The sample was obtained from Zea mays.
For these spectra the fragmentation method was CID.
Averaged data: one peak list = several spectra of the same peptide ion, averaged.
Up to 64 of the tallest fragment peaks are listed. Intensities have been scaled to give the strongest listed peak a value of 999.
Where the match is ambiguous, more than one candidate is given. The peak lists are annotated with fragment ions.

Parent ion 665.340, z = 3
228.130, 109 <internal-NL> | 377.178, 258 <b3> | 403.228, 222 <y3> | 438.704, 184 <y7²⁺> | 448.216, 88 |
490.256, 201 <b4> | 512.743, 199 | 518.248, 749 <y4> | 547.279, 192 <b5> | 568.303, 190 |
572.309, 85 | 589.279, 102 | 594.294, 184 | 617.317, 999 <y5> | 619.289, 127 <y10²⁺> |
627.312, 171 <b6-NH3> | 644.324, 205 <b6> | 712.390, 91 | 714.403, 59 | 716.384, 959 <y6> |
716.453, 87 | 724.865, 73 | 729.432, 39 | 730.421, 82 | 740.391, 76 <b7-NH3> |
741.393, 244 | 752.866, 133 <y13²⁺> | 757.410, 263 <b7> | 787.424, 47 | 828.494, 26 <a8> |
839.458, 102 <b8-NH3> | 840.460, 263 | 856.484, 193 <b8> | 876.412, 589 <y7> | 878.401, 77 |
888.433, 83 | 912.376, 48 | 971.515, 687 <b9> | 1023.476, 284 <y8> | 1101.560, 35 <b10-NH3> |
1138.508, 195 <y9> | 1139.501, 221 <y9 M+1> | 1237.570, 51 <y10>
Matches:
1. YVNLGPIVDFC[Carbamidomethyl]VVDLDR	confident, 99%
Elemental formula: C90H140N22O27S | Theoretical neutral mass: 1992.9979 Da | Share of listed intensity explained: 78% | Bonds covered: 12 of 16